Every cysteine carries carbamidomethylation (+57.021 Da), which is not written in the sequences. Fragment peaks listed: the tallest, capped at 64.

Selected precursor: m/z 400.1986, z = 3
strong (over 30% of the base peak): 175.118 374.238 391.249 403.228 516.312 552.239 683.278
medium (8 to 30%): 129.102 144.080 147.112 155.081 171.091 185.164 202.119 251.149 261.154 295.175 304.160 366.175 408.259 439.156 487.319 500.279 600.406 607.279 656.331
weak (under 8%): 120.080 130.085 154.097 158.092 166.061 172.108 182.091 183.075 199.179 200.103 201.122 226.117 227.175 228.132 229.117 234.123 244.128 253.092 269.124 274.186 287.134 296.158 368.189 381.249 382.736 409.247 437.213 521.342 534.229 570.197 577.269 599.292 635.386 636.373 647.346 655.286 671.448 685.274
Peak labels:
  175.118 y1
  304.160 y2
  403.228 y3
  202.119 y3 2+
  516.312 y4
  647.346 y5
  251.149 b2
  366.175 b3
  437.213 b4
  552.239 b5
  683.278 b6
  158.092 y1-NH3
  287.134 y2-NH3
  534.229 b5-H2O
  655.286 a6
  201.122 internal-VE-CO
  229.117 internal-VE
  253.092 internal-HD
  439.156 internal-HDAD
Plausible peptides:
  IHDADMLVER, 90%
Chemical formula: C50H83N15O17S
Monoisotopic mass: 1197.5812 Da
Mass error: -6.0 ppm
Matched intensity: 48%
Bond coverage: 8 of 9
Residues whose order the peaks leave open: I1-H2

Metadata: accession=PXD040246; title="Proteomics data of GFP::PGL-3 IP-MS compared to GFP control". Sampled organism(s): Caenorhabditis elegans. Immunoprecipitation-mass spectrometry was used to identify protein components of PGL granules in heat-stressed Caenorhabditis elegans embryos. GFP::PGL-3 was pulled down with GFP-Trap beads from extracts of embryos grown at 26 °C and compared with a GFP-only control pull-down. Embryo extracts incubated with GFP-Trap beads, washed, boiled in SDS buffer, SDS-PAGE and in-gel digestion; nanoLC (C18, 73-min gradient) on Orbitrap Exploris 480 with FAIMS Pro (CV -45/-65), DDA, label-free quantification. Sample details: material: embryos; treatment: heat stress (26 °C); extract: GFP-Trap immunoprecipitation. Proteolysis: trypsin. How were the spectra acquired? On Orbitrap Exploris 480, using HCD.